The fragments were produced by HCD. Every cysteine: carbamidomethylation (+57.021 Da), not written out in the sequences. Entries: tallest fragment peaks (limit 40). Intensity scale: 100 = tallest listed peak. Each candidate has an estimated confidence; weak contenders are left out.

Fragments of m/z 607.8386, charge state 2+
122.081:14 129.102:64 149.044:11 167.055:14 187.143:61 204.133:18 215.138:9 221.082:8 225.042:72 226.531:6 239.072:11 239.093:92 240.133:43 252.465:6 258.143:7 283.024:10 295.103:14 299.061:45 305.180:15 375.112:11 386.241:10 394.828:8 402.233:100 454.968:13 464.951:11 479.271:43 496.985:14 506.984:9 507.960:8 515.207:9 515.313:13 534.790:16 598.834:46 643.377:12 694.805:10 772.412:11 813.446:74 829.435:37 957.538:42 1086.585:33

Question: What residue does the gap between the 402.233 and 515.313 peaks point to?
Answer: The two peaks differ by 113.080; this matches leucine or isoleucine (L/I), residue mass 113.084.

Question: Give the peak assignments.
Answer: 204.133 y2 +GK | 305.180 y3 +T | 402.233 y4 +P | 515.313 y5 +L | 643.377 y7 +GA | 772.412 y8 +E | 829.435 y9 +G | 957.538 y10 +K | 479.271 y10++ | 1086.585 y11 +E | 258.143 b2 +KE | 386.241 b3 +K | 813.446 b8 | 534.790 b11++ +PTG | 129.102 y1-H2O | 240.133 b2-H2O | 598.834 prec-H2O++

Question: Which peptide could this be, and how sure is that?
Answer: KEKGEGALPTGK
Posterior probability: 99%

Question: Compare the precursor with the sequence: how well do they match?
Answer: The expected m/z is 607.8406, making the error -3.3 ppm.

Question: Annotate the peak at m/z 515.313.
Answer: m/z 515.313 is assigned as y5, that is, the last 5 residues (LPTGK), charge 1+.

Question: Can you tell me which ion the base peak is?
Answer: The peak at m/z 402.233 comes from y4, that is, the last 4 residues (PTGK), charge 1+.

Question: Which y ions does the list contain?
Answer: y2, y3, y4, y5, y7, y8, y9, y10 and y11.